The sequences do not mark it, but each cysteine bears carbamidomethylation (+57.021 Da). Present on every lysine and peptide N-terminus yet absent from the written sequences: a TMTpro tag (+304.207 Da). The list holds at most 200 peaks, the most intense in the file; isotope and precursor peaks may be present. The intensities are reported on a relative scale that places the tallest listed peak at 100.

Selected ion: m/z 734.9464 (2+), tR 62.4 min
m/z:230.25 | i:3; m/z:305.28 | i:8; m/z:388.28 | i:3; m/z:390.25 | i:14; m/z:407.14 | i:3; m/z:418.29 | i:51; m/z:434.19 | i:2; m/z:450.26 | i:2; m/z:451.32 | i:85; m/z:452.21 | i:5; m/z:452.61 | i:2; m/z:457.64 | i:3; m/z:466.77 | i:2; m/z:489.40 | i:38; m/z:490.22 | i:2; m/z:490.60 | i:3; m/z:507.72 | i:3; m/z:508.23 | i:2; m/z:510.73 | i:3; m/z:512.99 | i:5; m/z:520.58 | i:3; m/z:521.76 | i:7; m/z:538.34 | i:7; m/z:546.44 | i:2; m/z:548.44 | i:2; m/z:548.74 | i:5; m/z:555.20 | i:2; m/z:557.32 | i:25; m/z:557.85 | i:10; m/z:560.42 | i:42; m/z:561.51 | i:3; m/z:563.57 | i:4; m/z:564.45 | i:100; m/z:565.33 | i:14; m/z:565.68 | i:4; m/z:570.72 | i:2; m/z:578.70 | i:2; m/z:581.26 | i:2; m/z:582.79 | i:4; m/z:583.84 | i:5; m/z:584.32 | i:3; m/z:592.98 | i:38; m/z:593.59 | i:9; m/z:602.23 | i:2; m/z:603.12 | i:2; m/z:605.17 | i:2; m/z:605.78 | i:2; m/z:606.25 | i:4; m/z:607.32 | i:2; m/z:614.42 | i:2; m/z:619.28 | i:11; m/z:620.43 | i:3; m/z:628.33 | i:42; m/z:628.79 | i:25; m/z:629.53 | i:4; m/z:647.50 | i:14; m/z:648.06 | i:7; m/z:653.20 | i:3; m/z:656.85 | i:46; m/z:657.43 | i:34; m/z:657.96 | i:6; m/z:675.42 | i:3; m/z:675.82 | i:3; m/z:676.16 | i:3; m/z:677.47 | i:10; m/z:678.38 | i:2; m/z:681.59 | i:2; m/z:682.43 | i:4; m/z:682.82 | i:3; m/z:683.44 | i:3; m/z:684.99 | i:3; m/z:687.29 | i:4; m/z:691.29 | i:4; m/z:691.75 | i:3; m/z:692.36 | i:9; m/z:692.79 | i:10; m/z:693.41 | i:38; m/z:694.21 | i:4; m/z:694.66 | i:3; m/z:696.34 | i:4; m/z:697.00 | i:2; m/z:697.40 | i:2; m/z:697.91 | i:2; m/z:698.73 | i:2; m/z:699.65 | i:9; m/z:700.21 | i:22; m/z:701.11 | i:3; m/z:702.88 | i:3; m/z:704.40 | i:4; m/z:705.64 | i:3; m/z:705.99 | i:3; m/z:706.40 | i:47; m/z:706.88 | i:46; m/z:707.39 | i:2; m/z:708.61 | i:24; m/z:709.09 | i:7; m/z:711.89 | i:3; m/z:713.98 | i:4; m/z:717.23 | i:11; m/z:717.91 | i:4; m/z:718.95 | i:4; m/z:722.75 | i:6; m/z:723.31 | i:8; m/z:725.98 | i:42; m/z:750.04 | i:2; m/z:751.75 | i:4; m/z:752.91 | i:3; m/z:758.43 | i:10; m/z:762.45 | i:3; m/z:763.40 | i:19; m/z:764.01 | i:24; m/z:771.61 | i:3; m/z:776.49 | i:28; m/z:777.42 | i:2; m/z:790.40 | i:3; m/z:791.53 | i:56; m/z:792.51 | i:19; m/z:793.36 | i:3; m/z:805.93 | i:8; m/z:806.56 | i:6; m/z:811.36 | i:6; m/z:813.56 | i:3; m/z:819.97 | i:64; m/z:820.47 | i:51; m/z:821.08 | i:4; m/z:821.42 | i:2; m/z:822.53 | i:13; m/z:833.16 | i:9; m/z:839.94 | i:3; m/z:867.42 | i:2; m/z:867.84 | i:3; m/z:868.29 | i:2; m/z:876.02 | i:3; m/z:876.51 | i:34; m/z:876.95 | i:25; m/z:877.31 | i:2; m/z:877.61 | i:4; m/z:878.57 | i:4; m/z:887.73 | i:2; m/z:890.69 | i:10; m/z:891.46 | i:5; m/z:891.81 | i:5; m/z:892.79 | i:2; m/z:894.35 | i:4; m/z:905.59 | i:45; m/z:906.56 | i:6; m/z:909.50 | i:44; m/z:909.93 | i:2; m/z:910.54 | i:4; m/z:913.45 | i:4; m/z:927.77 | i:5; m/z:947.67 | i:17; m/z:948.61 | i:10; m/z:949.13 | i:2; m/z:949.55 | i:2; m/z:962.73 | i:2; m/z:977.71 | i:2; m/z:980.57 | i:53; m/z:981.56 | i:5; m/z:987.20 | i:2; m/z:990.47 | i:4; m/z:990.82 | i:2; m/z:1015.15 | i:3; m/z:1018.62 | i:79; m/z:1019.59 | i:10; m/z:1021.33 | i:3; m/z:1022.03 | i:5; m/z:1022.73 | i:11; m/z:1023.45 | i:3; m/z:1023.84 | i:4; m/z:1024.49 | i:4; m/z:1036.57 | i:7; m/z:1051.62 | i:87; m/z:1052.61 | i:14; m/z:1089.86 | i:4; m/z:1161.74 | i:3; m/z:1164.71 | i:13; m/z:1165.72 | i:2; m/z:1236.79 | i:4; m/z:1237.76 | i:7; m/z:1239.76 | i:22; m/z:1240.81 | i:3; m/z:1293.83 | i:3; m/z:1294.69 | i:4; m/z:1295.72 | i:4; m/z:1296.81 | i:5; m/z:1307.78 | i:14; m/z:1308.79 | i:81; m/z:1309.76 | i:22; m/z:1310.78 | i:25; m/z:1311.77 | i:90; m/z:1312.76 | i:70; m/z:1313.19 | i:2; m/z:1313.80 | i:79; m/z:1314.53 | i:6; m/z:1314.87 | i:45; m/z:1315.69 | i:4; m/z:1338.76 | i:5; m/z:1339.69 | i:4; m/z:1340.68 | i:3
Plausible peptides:
1. LAASEEIK (confident, 99%)
Theoretical neutral mass: 1467.8794 Da; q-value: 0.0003; Protein match: Putative membrane protein (KY5_5321, A0A291QF50); Protein positions: 19-26; Organism: Streptomyces formicae; Precursor neutral mass: 1467.878 Da; Order taken from the database: none
Explained peaks: a1 = 390.25, b1 = 418.29, y1 = 451.32, y1 isotope = 452.21, b2 = 489.40, b2 isotope = 490.22, y2-H2O = 546.44, b3 = 560.42, b3 isotope = 561.51, y2 = 564.45, y2 isotope = 565.33, b4 = 647.50, y3-H2O = 675.42, y3 = 693.41, prec-H2O 2+ = 725.98, b5-H2O = 758.43, b5 = 776.49, b5 isotope = 777.42, y4 = 822.53, b6 = 905.59, b6 isotope = 906.56, y5 = 909.50, y6 = 980.57, y6 isotope = 981.56, b7 = 1018.62, b7 isotope = 1019.59, y7 = 1051.62, y7 isotope = 1052.61

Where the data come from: Source species: Streptomyces formicae. Sample details: material: whole-cell biomass; medium: SFM agar; time: 5 days growth. Peptides were produced with trypsin as the protease. Fragment spectra were generated by CID and measured on Orbitrap Eclipse. Fragment tolerance: 0.5 m/z.